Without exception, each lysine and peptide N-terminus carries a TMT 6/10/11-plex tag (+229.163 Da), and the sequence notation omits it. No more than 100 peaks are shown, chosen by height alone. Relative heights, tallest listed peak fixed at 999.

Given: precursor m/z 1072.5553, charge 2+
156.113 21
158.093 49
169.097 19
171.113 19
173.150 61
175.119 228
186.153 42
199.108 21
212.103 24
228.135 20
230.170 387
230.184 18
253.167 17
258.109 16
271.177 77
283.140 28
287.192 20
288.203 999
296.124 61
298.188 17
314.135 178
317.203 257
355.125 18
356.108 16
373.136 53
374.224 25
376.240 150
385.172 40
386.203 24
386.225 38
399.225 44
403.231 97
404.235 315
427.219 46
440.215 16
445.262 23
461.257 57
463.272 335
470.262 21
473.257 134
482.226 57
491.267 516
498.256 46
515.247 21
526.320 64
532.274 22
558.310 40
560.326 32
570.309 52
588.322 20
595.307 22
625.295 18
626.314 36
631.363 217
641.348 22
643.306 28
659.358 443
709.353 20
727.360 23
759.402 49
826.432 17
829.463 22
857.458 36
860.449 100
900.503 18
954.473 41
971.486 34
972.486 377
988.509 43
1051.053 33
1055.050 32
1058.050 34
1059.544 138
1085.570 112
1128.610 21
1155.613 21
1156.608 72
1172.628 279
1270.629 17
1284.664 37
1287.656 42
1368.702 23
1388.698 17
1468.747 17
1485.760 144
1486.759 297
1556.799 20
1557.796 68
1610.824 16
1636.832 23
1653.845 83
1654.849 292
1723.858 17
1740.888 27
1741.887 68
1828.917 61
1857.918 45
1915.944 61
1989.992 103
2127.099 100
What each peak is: y1 175.12, y2 288.20, y3 403.23, y4 532.27, y6 759.40, y7 860.45, y8 988.51, y9 1059.54, y10 1172.63, y11 1287.66, y12 1388.70, y13 1485.76, y14 1556.80, y15 1653.85, y16 1740.89, b1 317.20, b2 404.24, b3 491.27, b4 588.32, b5 659.36, b7 857.46, b8 972.49, b9 1085.57, b10 1156.61, b11 1284.66, b15 1741.89, y1-17 158.09, y2-17 271.18, y3-17 386.20, y4-17 515.25, y5-17 643.31, y8-17 971.49, y10-17 1155.61, y11-17 1270.63, y15-17 1636.83, b2-18 386.23, b3-18 473.26, b4-18 570.31, b5-18 641.35, b8-18 954.47, b15-18 1723.86, a2 376.24, a3 463.27, a4 560.33, a5 631.36, a7 829.46, a10 1128.61, internal-PA 169.10, internal-PT-28 171.11, internal-PT 199.11, internal-VQ 228.14, internal-QE 258.11, internal-PTD-18 296.12, internal-PTD 314.14, internal-QED-18 355.13, internal-QED 373.14, internal-APTD 385.17, internal-PTDI 427.22, internal-PAPTD 482.23, internal-PTDIA 498.26, internal-PAPTDI 595.31, internal-PTDIAQ 626.31, tag ion 230.17
Top hit: SSSPAPTDIAQTVQEDLR
Match confidence: almost certain, 99%
Chemical formula: C87[13C]4H151N24[15N]O34
Bond coverage: 16 of 17
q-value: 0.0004
Order not shown by the fragments: V13-Q14

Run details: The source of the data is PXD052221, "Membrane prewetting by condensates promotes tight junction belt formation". Derived from Canis lupus familiaris. Conditions of this sample: strain: MDCK-II. The digest was prepared with trypsin. Note that the instrument was Orbitrap Fusion Lumos.